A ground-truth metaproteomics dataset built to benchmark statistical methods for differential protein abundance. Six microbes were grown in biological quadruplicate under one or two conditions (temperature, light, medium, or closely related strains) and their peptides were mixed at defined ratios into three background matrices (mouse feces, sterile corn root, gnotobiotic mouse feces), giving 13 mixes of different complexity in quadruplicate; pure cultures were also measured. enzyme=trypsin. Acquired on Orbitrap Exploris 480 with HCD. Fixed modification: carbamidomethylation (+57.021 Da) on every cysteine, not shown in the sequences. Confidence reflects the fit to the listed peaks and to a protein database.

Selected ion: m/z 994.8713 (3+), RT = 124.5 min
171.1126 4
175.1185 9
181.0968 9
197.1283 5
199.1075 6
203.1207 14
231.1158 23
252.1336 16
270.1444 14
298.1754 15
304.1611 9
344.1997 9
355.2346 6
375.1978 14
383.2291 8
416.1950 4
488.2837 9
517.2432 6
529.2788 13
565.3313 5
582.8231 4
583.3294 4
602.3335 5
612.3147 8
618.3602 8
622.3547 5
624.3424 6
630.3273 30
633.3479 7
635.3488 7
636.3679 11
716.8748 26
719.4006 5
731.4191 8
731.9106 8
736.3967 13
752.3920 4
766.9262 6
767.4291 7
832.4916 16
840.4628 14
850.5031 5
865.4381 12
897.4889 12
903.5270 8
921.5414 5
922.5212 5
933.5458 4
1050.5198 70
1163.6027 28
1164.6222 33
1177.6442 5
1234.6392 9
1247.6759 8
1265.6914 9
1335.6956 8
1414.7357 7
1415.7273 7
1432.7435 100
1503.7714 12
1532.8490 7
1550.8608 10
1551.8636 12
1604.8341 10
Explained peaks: 175.1185: y1 +R, 304.1611: y2 +E, 375.1978: y3 +A, 488.2837: y4 +L, 635.3488: y5 +F, 736.3967: y6 +T, 865.4381: y7 +E, 1050.5198: y9 +GQ, 1163.6027: y10 +I, 1234.6392: y11 +A, 1335.6956: y12 +T, 1432.7435: y13 +P, 716.8748: y13^2+, 1503.7714: y14 +A, 752.3920: y14^2+, 1604.8341: y15 +T, 231.1158: b2 +MV, 344.1997: b3 +I, 529.2788: b6 +GGA, 630.3273: b7 +T, 840.4628: b9 +PL, 897.4889: b10 +G, 1265.6914: b14, 1550.8608: b17 +LTA, 1414.7357: y13-18, 612.3147: b7-18, 1247.6759: b14-18, 1532.8490: b17-18, 203.1207: a2, 602.3335: a7, 171.1126: int(IG), 181.0968: int(TP-18), 199.1075: int(TP), 252.1336: int(ATP-18), 270.1444: int(ATP), 383.2291: int(ATPL), 1415.7273: y13-18 isotope, 1551.8636: b17 isotope
Putative peptide: MVIGGATPLGPGLTLTAPTAIGQETFLAER (prob. 0.65) or MVIGGATPIGPGLTLTAPTAIGQETFLAER (prob. 0.30)
Observed mass: 2981.592 Da